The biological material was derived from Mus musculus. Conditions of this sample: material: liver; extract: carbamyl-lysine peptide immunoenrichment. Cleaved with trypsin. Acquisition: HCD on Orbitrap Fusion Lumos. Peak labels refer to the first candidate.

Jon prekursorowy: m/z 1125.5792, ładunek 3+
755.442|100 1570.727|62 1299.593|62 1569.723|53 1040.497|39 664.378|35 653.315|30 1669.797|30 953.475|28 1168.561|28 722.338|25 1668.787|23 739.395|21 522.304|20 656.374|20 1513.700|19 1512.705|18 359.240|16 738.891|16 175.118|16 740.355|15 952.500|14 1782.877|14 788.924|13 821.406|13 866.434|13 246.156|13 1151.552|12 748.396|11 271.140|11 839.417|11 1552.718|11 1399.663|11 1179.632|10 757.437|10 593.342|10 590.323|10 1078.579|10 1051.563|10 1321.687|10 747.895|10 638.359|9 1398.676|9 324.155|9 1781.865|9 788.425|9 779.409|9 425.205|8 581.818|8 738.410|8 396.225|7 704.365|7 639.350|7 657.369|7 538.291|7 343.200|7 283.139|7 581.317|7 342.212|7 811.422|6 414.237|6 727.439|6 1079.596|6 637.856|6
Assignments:
- 175.118: y1
- 246.156: y2
- 271.140: int. VGN
- 324.155: int. PPE
- 342.212: y3-NH3
- 343.200: b4
- 359.240: y3
- 396.225: b5-H2O
- 414.237: b5
- 425.205: y8-NH3^2
- 522.304: y4
- 538.291: int. PPETI
- 581.317: b12-H2O^2
- 581.818: b12-NH3^2
- 590.323: b12^2
- 593.342: y5
- 637.856: b13-H2O^2
- 638.359: b7-H2O
- 639.350: b7-NH3
- 653.315: int. PPETID
- 656.374: b7
- 664.378: y6
- 704.365: b14^2
- 738.410: b8-NH3
- 738.891: b15-H2O^2
- 739.395: b15-H2O^2 isotope
- 747.895: b15^2
- 748.396: b15^2 isotope
- 755.442: b8
- 779.409: y7
- 788.425: b16-H2O^2
- 788.924: b16-NH3^2
- 866.434: y8
- 953.475: y9
- 1040.497: y10
- 1078.579: b11
- 1151.552: y11-NH3
- 1168.561: y11
- 1179.632: b12
- 1299.593: y12
- 1398.676: y13
- 1512.705: y14
- 1513.700: y14 isotope
- 1552.718: y15-NH3
- 1569.723: y15
- 1570.727: y15 isotope
- 1668.787: y16
- 1669.797: y16 isotope
- 1781.865: y17
- 1782.877: y17 isotope
Ranking:
1. AALSAGK[Carbamidomethyl]VPPETIDSVIVGNVMQSSSDAAYLAR (0.75)
Neutral mass: 3373.716 Da